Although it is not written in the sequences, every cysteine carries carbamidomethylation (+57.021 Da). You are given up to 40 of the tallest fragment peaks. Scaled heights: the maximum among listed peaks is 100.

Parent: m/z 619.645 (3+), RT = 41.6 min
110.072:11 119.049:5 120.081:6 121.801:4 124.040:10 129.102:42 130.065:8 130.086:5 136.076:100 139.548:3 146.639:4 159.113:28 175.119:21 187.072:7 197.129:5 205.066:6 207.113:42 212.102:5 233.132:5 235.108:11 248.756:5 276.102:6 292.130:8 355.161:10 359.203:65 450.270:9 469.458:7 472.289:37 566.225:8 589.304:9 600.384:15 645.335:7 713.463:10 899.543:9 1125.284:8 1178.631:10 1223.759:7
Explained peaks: Y immonium 136.076, y1 175.119, internal GE 187.072, internal GM[Oxidation] 205.066, a2 207.113, b2 235.108, internal AGM[Oxidation] 276.102, b3 292.130, y3 359.203, y8^2 450.270, y4 472.289, y5 600.384, y6 713.463, y8 899.543
Call: YAGM[Oxidation]LQYDGELKLPSR
Est. probability: 0.99
Formula: C82H129N21O26S; Calculated mass: 1855.9138 Da; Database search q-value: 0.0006; Residues the ladder does not order: Y1-A2, M4-D8, G9-E10, P14-S15

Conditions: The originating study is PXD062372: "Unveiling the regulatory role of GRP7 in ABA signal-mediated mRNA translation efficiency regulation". The sample comes from Arabidopsis thaliana. Sample conditions: material: seedlings, 3 days old; strain: Col-0; genotype: wild type (no FLAG tag); extract: anti-FLAG immunoprecipitate; method: in-gel digest, nanoLC-MS/MS Q Exactive. Enzyme: trypsin. The spectra were recorded with HCD fragmentation.